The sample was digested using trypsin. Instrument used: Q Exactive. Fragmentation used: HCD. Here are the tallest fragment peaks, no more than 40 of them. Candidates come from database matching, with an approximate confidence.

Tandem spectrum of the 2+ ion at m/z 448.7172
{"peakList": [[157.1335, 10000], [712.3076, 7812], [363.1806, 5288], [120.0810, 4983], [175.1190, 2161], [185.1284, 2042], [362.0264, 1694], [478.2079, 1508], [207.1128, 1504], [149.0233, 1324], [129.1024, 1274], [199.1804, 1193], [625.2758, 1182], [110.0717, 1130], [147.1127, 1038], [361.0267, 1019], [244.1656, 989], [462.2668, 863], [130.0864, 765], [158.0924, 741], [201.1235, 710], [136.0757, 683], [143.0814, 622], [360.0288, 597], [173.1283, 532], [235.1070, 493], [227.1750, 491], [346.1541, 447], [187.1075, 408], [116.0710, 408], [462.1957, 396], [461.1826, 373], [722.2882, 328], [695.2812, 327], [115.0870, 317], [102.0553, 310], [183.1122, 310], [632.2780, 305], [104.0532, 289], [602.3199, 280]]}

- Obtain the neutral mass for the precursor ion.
  Subtract 1.00728 from the m/z and multiply the result by 2: 895.420 Da.

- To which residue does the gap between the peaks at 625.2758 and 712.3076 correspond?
  Subtraction gives 87.0318, which matches the residue mass of serine (S) (87.0320).

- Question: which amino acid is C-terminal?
  Arginine, i.e. R.

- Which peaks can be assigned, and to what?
  175.12 (y1+), 363.18 (y3+), 478.21 (y4+), 625.28 (y5+), 712.31 (y6+), 185.13 (b2+), 158.09 (y1-NH3+), 346.15 (y3-NH3+), 461.18 (y4-NH3+), 695.28 (y6-NH3+), 157.13 (a2+), 244.17 (a3+), 173.13 (internal-IS-CO), 183.11 (internal-IS-H2O), 201.12 (internal-IS), 207.11 (internal-SF-CO), 235.11 (internal-SF), 104.05 (imm(M)), 120.08 (imm(F))

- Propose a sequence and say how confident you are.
  - AISFDGMR 99%

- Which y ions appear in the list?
  y1, y3, y4, y5 and y6.

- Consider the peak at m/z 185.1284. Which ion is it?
  The peak at m/z 185.1284 comes from b2+, that is, the first 2 residues (AI), charge 1+.